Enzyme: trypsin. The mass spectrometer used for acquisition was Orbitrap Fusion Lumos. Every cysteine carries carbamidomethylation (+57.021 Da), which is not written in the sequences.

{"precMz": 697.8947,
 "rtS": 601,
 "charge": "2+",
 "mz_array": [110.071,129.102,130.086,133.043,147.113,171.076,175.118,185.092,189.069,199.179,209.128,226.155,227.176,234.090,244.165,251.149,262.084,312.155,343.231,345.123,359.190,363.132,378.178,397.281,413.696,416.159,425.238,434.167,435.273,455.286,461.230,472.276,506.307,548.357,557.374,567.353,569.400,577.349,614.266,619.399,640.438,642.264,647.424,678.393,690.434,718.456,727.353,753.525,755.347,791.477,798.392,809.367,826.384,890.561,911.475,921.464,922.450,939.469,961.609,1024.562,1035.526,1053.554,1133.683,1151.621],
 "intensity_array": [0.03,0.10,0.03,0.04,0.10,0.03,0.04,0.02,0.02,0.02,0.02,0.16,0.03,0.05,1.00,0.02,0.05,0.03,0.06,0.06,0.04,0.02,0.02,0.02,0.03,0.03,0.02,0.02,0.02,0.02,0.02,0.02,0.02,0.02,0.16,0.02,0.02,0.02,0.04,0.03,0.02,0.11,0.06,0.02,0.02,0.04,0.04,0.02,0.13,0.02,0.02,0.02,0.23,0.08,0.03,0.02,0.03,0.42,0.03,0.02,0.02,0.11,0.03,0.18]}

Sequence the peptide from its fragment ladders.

The 2+ precursor at m/z 697.8947 corresponds to a neutral mass of 1393.775 Da.

y series, reading in from the C-terminus, initial value water plus a proton (19.018):
y1 147.113: +128.095 = K
y2 244.165: +97.052 = P
y3 343.231: +99.066 = V
y5 569.400: +226.169 = a mass that would fit L/I + L/I
y6 640.438: +71.038 = A
y7 753.525: +113.087 = L/I
y9 961.609: +208.084 = a gap that could be A + H
Last y ion to whole peptide (MH+): 433.17 = a stretch of undetermined residues

b ladder (N-terminus first), start = proton (1.007):
b2 262.084: +261.077 = a gap that could be C(+57.02) + T, or M(+15.99) + N
b3 363.132: +101.048 = T
b4 434.167: +71.035 = A
b6 642.264: +208.097 = a gap that could be A + H
b7 755.347: +113.083 = L/I
b8 826.384: +71.037 = A
b9 939.469: +113.085 = L/I
b11 1151.621: +212.152 = a gap that could be L/I + V
Interval from the last b ion to the full peptide (MH+ less H2O): 225.15 = a gap that could be K + P

b 939.469 plus y 343.231 differs from the neutral mass plus two protons by 113.09 = L/I

That gives {261.077}TA{208.097}LALLVPK; these steps do not settle the rest. I and L are not distinguished.

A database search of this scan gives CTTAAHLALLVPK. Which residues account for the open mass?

261.077 = C[Carbamidomethyl]T (calculated 261.078)
208.097 = AH (calculated 208.096)
Whole peptide: calculated 1393.775 Da, measured 1393.775.

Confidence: 99%
What each peak is:
Imm-H	110.071
y1-H2O	129.102
y1-NH3	130.086
a1	133.043
y1	147.113
int LL-CO	199.179
y2-H2O	226.155
int LL	227.176
a2	234.090
y2	244.165
int HL	251.149
b2	262.084
y3	343.231
b3-H2O	345.123
b3	363.132
b7²⁺	378.178
int ALLV	397.281
b8²⁺	413.696
b4-H2O	416.159
b4	434.167
int HLAL	435.273
b9-H2O²⁺	461.230
y11²⁺	567.353
y5	569.400
a6	614.266
y6	640.438
b6	642.264
a7	727.353
y7	753.525
b7	755.347
a8	798.392
b8	826.384
a9	911.475
b9-H2O	921.464
b9	939.469
y9	961.609
b11	1151.621